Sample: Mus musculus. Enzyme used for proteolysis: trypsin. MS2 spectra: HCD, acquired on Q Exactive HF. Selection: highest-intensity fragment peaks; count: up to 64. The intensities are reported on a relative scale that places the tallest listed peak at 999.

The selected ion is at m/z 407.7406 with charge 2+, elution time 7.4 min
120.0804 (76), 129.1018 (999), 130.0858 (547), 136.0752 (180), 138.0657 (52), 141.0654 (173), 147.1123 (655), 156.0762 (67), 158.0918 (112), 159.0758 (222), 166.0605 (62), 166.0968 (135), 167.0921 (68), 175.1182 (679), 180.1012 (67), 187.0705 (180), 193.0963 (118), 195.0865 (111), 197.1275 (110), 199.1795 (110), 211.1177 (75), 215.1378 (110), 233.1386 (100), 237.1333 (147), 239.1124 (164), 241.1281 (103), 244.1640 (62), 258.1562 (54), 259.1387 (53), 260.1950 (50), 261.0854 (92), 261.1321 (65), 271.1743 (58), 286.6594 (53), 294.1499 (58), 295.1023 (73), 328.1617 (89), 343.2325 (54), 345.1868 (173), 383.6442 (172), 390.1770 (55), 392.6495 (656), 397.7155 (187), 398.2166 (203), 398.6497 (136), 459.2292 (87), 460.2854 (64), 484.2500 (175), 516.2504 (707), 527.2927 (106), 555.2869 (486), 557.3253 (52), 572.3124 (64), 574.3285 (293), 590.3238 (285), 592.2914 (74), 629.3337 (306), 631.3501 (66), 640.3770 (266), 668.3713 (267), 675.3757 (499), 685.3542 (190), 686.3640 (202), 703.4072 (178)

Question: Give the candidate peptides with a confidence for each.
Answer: {"TRPEALK": 0.98}

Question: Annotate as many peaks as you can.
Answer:
129.10  y1-H2O
130.09  y1-NH3
147.11  y1
241.13  b2-NH3
258.16  b2
260.20  y2
484.25  b4
527.29  a5
555.29  b5
557.33  y5
640.38  a6
668.37  b6

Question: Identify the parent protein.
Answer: Nebulin (Neb, A0A571BF58), residues 4145 to 4151.

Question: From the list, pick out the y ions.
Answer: y1, y2 and y5.

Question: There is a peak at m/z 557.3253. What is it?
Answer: Peak at m/z 557.3253, assigned y5: the last 5 residues (PEALK), charge 1+.